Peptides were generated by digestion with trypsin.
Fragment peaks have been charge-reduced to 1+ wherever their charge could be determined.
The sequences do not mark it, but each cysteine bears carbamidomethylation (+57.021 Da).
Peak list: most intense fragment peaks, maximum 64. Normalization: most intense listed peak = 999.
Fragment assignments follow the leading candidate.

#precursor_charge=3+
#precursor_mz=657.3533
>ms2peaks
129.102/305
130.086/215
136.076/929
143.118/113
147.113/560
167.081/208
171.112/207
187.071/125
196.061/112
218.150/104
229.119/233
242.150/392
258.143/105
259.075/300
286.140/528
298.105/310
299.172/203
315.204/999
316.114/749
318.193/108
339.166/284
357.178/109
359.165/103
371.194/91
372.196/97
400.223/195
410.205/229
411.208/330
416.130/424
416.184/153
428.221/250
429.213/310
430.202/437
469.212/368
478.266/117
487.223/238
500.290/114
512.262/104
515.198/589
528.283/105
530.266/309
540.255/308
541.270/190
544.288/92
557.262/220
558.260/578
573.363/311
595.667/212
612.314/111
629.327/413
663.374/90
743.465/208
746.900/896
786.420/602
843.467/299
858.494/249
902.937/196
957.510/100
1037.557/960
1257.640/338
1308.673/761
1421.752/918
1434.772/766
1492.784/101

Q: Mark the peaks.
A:
147.113 → y1
218.150 → y2
315.204 → y3
478.266 → y4
1434.772 → y13
786.420 → y14++
187.071 → b2
286.140 → b3
428.221 → b7++
1308.673 → b12
1421.752 → b13
1492.784 → b14
746.900 → b14++
129.102 → y1-H2O
130.086 → y1-NH3
258.143 → a3
242.150 → internal-ALG
357.178 → internal-ALGD
136.076 → immonium Y

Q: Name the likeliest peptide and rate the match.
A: ADVLHYRPALGDLAYPAK
Match confidence: 99%